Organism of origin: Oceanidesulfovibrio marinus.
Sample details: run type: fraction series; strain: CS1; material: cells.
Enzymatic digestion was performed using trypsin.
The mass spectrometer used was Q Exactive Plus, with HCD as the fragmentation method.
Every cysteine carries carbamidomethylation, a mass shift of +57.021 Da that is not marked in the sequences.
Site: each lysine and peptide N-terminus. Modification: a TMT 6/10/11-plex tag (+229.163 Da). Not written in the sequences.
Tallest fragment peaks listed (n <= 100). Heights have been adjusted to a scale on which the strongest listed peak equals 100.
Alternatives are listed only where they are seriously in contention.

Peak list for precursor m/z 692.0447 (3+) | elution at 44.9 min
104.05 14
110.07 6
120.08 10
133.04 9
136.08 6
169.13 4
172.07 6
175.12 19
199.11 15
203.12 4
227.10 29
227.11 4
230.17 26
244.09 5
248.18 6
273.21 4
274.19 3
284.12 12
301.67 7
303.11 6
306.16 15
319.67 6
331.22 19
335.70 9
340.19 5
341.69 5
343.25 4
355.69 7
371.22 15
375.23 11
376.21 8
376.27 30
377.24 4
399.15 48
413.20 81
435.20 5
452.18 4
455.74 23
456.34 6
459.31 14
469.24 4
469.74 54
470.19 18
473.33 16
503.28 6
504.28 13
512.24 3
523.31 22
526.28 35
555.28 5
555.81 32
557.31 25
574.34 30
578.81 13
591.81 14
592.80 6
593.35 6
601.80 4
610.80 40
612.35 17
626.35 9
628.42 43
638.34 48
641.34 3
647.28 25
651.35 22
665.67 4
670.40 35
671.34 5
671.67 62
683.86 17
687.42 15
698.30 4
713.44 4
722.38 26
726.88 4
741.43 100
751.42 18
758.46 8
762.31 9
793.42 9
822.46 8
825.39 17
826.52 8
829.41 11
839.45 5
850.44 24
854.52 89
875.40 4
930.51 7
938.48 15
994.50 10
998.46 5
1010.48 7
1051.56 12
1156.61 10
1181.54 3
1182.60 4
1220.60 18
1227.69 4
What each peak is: [(376.27, "y1+ +K"), (523.31, "y2+ +M[+15.9949]"), (638.34, "y3+ +D"), (319.67, "y3++"), (751.42, "y4+ +L"), (376.21, "y4++"), (822.46, "y5+ +A"), (469.24, "y6++ +D"), (994.50, "y7+ +G"), (1220.60, "y9+ +PE"), (610.80, "y9++"), (331.22, "b1+ +T"), (557.31, "b3+ +PE"), (670.40, "b4+ +I"), (741.43, "b5+ +A"), (854.52, "b6+ +L"), (459.31, "y2-CH4SO+"), (574.34, "y3-CH4SO+"), (687.42, "y4-CH4SO+"), (758.46, "y5-CH4SO+"), (930.51, "y7-CH4SO+"), (1156.61, "y9-CH4SO+"), (578.81, "y9-CH4SO++"), (601.80, "y9-H2O++"), (713.44, "a5+"), (826.52, "a6+"), (244.09, "internal-GDA"), (284.12, "internal-PEG"), (340.19, "internal-PEI"), (399.15, "internal-PEGD"), (470.19, "internal-PEGDA"), (104.05, "M immonium"), (230.17, "intact tag")]
Likeliest peptide: TPEIALPEGDALDM[+15.9949]K
Chance of being right: 99%
PTMs: oxidation on M14
Molecular formula: C85[13C]8H154N18[15N]2O30S
Precursor mass error: +2.6 ppm
Matched intensity: 45%
Bonds covered: 12 of 14
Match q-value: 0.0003
Residues the ladder does not order: P2-E3, P7-E8